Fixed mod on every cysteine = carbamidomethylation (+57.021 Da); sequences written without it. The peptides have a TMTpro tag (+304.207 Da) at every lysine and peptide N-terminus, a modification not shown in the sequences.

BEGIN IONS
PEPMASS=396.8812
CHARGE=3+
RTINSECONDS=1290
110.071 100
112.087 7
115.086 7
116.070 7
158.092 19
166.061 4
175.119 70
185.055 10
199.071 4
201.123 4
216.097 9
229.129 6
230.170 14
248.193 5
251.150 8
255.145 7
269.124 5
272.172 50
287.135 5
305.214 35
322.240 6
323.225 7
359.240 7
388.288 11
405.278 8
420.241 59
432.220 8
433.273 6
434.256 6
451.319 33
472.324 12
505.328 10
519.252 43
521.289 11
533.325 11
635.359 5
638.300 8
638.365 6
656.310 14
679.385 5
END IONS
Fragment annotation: 110.071 is immonium H; 112.087 is immonium R-NH3; 158.092 is y1-NH3+; 175.119 is y1+; 216.097 is int(SQ); 251.150 is int(LH); 287.135 is y2-NH3+; 305.214 is whole tag; 420.241 is b1+; 432.220 is y3+; 505.328 is a2+; 519.252 is y4+; 533.325 is b2+; 638.300 is y5-H2O+; 656.310 is y5+
Peptide matches:
  DLHSQER (99%)
PTMs: only the fixed ones | Share of listed intensity explained: 62% | Cleavages seen: 5 of 6 | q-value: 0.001 | Residues whose order the peaks leave open: Q5-E6

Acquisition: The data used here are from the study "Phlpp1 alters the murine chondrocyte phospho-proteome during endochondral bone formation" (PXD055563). Material from Mus musculus was analysed. Experimental condition: material: chondrocytes; extract: total protein (unenriched); fraction: 02. Protein cleavage by trypsin. MS/MS acquired on Orbitrap Fusion Lumos.